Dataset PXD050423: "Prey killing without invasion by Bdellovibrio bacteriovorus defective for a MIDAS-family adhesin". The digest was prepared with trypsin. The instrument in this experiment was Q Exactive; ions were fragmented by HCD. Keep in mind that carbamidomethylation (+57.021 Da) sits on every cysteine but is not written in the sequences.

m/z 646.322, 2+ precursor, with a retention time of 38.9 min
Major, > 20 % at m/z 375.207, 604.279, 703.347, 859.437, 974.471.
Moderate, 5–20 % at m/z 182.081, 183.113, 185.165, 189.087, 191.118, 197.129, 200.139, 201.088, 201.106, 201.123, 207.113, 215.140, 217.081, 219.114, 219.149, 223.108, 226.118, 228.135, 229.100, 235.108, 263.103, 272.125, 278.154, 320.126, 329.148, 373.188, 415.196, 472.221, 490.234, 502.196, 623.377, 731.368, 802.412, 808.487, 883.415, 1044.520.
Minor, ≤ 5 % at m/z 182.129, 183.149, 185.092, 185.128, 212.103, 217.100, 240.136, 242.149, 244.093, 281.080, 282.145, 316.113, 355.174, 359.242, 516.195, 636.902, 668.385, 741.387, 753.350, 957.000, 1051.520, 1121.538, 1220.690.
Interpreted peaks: 278.15 y2 +MK | 375.21 y3 +P | 604.28 y5 +ND | 703.35 y6 +V | 859.44 y8 +GV | 974.47 y9 +D | 1121.54 y10 +F | 490.23 b5 | 802.41 b8 +VVN | 415.20 b4-H2O | 472.22 b5-H2O | 191.12 internal AF-CO | 201.11 internal PM-CO | 219.11 internal AF | 229.10 internal PM | 235.11 internal FD-CO | 263.10 internal FD | 272.13 internal DGV | 320.13 internal FDG | 329.15 internal VND
Hits:
1. VAFDGVVNDPMK - very strong, 99%
Modifications: none | Molecular formula: C57H90N14O18S | Monoisotopic mass: 1290.6278 Da | Explained intensity: 61% | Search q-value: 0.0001